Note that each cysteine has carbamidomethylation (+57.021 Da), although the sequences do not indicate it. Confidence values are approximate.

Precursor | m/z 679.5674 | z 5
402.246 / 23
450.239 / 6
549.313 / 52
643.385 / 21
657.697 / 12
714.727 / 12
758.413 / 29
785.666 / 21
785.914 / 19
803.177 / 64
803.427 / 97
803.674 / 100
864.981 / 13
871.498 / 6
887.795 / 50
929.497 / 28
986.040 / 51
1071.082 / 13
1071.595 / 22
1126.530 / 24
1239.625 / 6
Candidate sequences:
- ALAAGIHVPEMYGIIETEKEIEKLDQIIGGR - 90%
Modifications: none; Elemental formula: C151H249N39O47S; Calculated mass: 3392.8014 Da; Bond coverage: 9 of 30; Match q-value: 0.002; Precursor neutral mass: 3392.801 Da; Order not shown by the fragments: A1-V8, P9-Y12, G13-I14, T17-K23, Q26-I27, I28-R31
Peaks accounted for: 402.246 [y4], 643.385 [y6], 657.697 [y17+++], 758.413 [y7], 864.981 [y15++], 871.498 [y8], 887.795 [y23+++], 929.497 [y16++], 986.040 [y17++], 1071.082 [y19++]

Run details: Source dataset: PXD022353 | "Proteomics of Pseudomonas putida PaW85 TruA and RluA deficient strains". The material is from Pseudomonas putida KT2440. Sample conditions: strain: PaW85 (KT2440 isogenic); material: whole cells; genotype: wild type; medium: M9 glucose + casamino acids; time: mid-log phase. Protease used: trypsin. Run on LTQ Orbitrap XL.